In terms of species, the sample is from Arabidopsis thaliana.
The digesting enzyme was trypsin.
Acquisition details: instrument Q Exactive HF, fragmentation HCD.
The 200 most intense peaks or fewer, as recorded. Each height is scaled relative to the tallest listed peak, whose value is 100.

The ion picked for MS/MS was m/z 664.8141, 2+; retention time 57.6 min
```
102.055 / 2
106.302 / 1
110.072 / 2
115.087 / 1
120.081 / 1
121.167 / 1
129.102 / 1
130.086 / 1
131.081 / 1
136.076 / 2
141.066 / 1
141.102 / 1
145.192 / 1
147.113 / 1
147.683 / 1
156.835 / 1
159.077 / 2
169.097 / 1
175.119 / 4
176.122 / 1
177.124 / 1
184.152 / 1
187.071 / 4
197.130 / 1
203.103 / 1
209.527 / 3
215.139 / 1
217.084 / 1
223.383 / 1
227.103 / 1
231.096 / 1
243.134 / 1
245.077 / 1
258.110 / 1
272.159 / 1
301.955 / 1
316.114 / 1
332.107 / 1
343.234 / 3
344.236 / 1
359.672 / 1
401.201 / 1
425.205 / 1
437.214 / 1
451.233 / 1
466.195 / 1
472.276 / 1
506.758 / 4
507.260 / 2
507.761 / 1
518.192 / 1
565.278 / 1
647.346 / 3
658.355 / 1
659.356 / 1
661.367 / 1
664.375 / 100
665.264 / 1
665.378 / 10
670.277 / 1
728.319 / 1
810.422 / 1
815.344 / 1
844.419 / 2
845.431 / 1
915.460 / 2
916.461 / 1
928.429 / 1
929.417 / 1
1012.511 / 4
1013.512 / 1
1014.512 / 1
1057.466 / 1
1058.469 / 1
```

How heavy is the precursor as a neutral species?
1327.614 Da, found by subtracting 1.00728 from the m/z and multiplying the difference by 2.

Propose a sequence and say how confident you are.
SAIELSTSDYDK
Conf.: very strong, 98%

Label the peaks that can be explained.
imm E (102.055) | y1-H2O (129.102) | y1-NH3 (130.086) | a2 (131.081) | imm Y (136.076) | b2-H2O (141.066) | y1 (147.113) | b2 (159.077) | b3 (272.159) | b4 (401.201) | y3 (425.205) | y6 (728.319) | y7 (815.344) | y8 (928.429) | y9 (1057.466) | y9 isotope (1058.469)
Probable second peptide in the scan: ADEPAGEWEPVK (2+, m/z 664.31): b2 (187.071) | b3 (316.114) | y3 (343.234) | y4 (472.276) | y5 (658.355) | y7 (844.419) | y8 (915.460) | y9 (1012.511)